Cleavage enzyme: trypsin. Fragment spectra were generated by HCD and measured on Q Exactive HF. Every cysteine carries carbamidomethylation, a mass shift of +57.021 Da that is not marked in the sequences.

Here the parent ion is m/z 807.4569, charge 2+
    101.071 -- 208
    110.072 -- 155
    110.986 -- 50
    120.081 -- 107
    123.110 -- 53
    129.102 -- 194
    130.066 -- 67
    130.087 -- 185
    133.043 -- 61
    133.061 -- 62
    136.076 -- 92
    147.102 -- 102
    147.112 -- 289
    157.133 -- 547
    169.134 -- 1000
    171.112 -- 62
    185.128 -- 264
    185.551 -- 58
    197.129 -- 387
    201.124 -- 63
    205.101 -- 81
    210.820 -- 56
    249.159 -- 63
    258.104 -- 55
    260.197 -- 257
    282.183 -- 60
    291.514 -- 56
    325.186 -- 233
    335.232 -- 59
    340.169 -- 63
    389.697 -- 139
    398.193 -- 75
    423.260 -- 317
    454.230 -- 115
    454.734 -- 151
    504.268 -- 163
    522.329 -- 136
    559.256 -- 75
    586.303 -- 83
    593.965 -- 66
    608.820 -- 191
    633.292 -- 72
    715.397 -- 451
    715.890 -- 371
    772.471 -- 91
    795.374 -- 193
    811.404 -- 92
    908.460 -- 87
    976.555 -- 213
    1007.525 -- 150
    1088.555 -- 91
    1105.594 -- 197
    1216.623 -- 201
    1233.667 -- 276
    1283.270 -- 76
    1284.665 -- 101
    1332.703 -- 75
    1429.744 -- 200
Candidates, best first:
#1 AIPVQEGFHIVYLK 0.99
Modifications: none
Monoisotopic mass: 1612.8977 Da
Precursor mass error: +0.9 ppm
Order taken from the database: A1-I2, G7-F8, H9-I10
Labelled peaks: 101.071 -> imm(Q) | 110.072 -> imm(H) | 120.081 -> imm(F) | 129.102 -> y1-H2O | 130.087 -> y1-NH3 | 136.076 -> imm(Y) | 147.112 -> y1 | 157.133 -> a2 | 169.134 -> internal-PV-CO | 185.128 -> b2 | 197.129 -> internal-PV | 260.197 -> y2 | 282.183 -> b3 | 325.186 -> internal-PVQ | 423.260 -> y3 | 454.230 -> internal-PVQE | 522.329 -> y4 | 608.820 -> y10-NH3++ | 715.397 -> y12++ | 772.471 -> y6 | 976.555 -> y8 | 1105.594 -> y9 | 1216.623 -> y10-NH3 | 1233.667 -> y10